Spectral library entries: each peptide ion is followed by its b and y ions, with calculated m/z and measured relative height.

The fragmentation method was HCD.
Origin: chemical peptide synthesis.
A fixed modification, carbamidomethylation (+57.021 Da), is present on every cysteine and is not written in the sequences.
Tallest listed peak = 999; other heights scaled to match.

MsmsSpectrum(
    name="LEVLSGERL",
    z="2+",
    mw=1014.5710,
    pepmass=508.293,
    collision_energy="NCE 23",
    peak_list=[(132.102,10,"y1"),(243.134,989,"b2"),(288.203,20,"y2"),(337.695,20,"y6²⁺"),(342.202,480,"b3"),(387.229,90,"y7²⁺"),(417.246,20,"y3"),(442.745,40,"b8²⁺"),(451.751,20,"y8²⁺"),(455.286,90,"b4"),(474.267,260,"y4"),(542.318,50,"b5"),(561.299,809,"y5"),(674.383,699,"y6"),(773.452,999,"y7"),(884.484,30,"b8"),(902.494,120,"y8")]
)

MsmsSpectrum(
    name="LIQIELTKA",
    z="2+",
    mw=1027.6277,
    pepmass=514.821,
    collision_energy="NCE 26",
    peak_list=[(218.150,90,"y2"),(227.175,340,"b2"),(319.198,90,"y3"),(355.234,210,"b3"),(401.737,130,"y7²⁺"),(432.282,80,"y4"),(458.279,90,"y8²⁺"),(468.318,20,"b4"),(561.324,190,"y5"),(597.361,40,"b5"),(674.408,340,"y6"),(710.445,20,"b6"),(802.467,999,"y7"),(811.492,60,"b7"),(915.551,90,"y8")]
)

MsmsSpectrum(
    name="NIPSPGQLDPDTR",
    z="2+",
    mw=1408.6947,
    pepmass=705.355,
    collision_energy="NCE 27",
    peak_list=[(228.134,120,"b2"),(276.167,150,"y2"),(325.187,10,"b3"),(488.246,150,"y4"),(499.749,509,"y9²⁺"),(543.265,50,"y10²⁺"),(591.791,999,"y11²⁺"),(603.273,30,"y5"),(648.333,20,"y12²⁺"),(716.357,30,"y6"),(901.437,20,"y8"),(998.490,130,"y9"),(1085.522,30,"y10"),(1182.575,310,"y11")]
)

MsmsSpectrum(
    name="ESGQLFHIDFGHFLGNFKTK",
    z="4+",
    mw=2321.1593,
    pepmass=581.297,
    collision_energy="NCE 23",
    peak_list=[(217.082,25,"b2"),(432.568,100,"y11³⁺"),(477.774,50,"y8²⁺"),(554.291,275,"y14³⁺"),(603.314,924,"y15³⁺"),(641.009,999,"y16³⁺"),(648.348,75,"y11²⁺"),(683.695,50,"y17³⁺"),(694.388,50,"y6"),(702.702,325,"y18³⁺"),(705.862,50,"y12²⁺"),(731.713,100,"y19³⁺"),(762.404,75,"y13²⁺"),(807.472,50,"y7")]
)